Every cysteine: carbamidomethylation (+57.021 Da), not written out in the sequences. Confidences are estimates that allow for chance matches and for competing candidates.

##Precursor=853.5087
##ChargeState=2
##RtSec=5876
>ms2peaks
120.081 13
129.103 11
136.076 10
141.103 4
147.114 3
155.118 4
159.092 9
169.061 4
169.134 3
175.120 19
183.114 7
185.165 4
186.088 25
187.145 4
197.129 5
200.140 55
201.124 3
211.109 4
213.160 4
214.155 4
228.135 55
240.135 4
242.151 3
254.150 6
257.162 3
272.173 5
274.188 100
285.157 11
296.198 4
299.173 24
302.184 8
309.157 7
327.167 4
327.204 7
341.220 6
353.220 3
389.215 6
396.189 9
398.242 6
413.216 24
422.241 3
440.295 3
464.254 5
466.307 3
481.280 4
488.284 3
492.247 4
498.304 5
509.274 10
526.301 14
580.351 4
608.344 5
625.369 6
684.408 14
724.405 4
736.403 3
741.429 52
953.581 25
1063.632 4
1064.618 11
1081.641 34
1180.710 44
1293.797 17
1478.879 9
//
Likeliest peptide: NIGQIVQVIGPVVDVR
Match probability: 0.99
Not ruled out: none in contention
Modified residues: none; Formula: C76H132N22O22; Calculated mass: 1704.9887 Da; Source protein: ATP synthase subunit beta (atpD, Q1Q3H0); Protein's organism: Kuenenia stuttgartiensis; Observed mass: 1705.003 Da; Order taken from the database: N1-I2, V8-I9, P11-V12
Fragment matches:
m/z 175.12: y1
m/z 274.19: y2
m/z 389.22: y3
m/z 488.28: y4
m/z 684.41: y6
m/z 741.43: y7
m/z 953.58: y9
m/z 1081.64: y10
m/z 1180.71: y11
m/z 1293.80: y12
m/z 1478.88: y14
m/z 228.14: b2
m/z 285.16: b3
m/z 413.22: b4
m/z 526.30: b5
m/z 625.37: b6
m/z 724.41: y7-NH3
m/z 1063.63: y10-H2O
m/z 1064.62: y10-NH3
m/z 211.11: b2-NH3
m/z 396.19: b4-NH3
m/z 509.27: b5-NH3
m/z 608.34: b6-NH3
m/z 736.40: b7-NH3
m/z 200.14: a2
m/z 257.16: a3
m/z 498.30: a5
m/z 169.13: int. PV-CO
m/z 185.17: int. IV-CO
m/z 186.09: int. GQ
m/z 197.13: int. PV
m/z 213.16: int. IV
m/z 214.16: int. QI-CO
m/z 242.15: int. QI
m/z 254.15: int. GPV
m/z 296.20: int. PVV
m/z 299.17: int. IGQ
m/z 327.20: int. VQV
m/z 341.22: int. QIV
m/z 353.22: int. GPVV
m/z 398.24: int. GQIV

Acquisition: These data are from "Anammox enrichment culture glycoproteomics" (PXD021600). Species in the dataset: Candidatus Kuenenia stuttgartensis and Candidatus Brocadia sapporoensis. Sample conditions: material: enrichment culture biomass. The peptides result from digestion with trypsin. Acquisition: HCD on Q Exactive.